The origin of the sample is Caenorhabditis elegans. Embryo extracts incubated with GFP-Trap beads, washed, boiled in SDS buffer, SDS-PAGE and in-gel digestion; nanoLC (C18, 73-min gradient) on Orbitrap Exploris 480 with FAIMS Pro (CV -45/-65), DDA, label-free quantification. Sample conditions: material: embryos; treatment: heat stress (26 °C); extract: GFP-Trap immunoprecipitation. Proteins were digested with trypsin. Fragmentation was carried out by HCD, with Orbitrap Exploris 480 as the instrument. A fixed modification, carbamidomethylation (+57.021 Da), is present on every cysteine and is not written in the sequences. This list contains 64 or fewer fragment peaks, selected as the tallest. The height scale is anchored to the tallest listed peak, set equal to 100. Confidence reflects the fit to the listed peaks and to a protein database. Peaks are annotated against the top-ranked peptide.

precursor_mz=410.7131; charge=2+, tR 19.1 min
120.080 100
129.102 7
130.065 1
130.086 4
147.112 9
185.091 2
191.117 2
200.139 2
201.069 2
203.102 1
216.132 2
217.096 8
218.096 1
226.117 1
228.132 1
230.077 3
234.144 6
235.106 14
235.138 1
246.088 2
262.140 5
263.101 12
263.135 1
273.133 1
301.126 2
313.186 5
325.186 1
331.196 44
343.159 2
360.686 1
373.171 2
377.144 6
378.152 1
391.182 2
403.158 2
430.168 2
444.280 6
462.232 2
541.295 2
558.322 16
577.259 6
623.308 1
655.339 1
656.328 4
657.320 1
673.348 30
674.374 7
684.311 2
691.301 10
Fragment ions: 120.080 (imm F), 129.102 (y1-18), 130.086 (y1-17), 147.112 (y1), 185.091 (int(PS)), 200.139 (int(NL-28)), 216.132 (y2-18), 228.132 (int(NL)), 230.077 (int(DN)), 234.144 (y2), 235.106 (a2), 263.101 (b2), 313.186 (y3-18), 325.186 (int(NLP)), 331.196 (y3), 343.159 (int(DNL)), 377.144 (b3), 444.280 (y4), 541.295 (y5-17), 558.322 (y5), 655.339 (y6-18), 656.328 (y6-17), 673.348 (y6)
Interpretation: FDNLPSK
How sure: confident, 99%
Modifications: none | Elemental formula: C37H57N9O12 | Precursor mass error: -1.2 ppm | Share of listed intensity explained: 80% | From protein: UDP-Glucose Glycoprotein glucosylTransferase (uggt-1, Q9GPA0) | Protein positions: 1018-1024 | Species: Caenorhabditis elegans